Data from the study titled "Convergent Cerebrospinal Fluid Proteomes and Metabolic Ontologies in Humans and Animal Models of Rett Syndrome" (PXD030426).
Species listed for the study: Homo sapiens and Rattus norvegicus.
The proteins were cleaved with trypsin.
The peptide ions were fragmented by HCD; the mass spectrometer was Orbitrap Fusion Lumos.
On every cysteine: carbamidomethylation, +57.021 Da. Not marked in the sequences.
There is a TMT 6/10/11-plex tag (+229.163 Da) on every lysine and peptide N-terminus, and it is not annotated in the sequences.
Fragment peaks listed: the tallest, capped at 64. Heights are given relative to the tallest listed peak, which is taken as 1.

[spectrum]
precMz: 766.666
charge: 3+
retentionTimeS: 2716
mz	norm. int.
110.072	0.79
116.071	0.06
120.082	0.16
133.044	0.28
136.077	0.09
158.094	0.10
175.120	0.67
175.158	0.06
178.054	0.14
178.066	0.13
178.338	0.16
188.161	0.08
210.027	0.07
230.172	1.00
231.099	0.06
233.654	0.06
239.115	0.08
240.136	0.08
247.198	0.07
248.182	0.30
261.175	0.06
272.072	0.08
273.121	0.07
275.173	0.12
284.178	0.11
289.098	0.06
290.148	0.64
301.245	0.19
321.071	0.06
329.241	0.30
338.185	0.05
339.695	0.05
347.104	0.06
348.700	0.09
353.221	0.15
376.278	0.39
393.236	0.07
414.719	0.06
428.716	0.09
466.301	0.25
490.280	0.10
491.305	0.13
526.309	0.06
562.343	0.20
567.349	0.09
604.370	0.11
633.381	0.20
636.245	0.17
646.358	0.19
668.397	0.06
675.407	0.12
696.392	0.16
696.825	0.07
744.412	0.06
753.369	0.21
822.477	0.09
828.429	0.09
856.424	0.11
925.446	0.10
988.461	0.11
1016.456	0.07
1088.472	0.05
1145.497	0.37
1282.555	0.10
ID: VHTECCHGD(-18.01)LLECADDR
Match confidence: uncertain, 50%
Other possibilities: VHTECCHGDLLE(-18.01)CADDR (outside chance, 35%)
Same sequence; the site is what is uncertain.
Source protein: Albumin (ALB, P02768)
Position in protein: 265-281
Observed mass: 2296.976 Da
Peak identities (best match): y1 at 175.120, y2 at 290.148, y5 at 636.245, y9 at 1088.472, y10 at 1145.497, y11 at 1282.555, b1 at 329.241, b2 at 466.301, b2(2+) at 233.654, b3 at 567.349, b3(2+) at 284.178, b4 at 696.392, b4(2+) at 348.700, b5 at 856.424, b5(2+) at 428.716, b6 at 1016.456, y1-17 at 158.094, y2-17 at 273.121, b3-18(2+) at 275.173, b4-18(2+) at 339.695, a1 at 301.245, a4 at 668.397, a5 at 828.429, a6 at 988.461, int(TE) at 231.099, int(HT) at 239.115, int(CC) at 321.071, int(CAD) at 347.104, imm H at 110.072, imm C(cam) at 133.044, whole tag at 230.172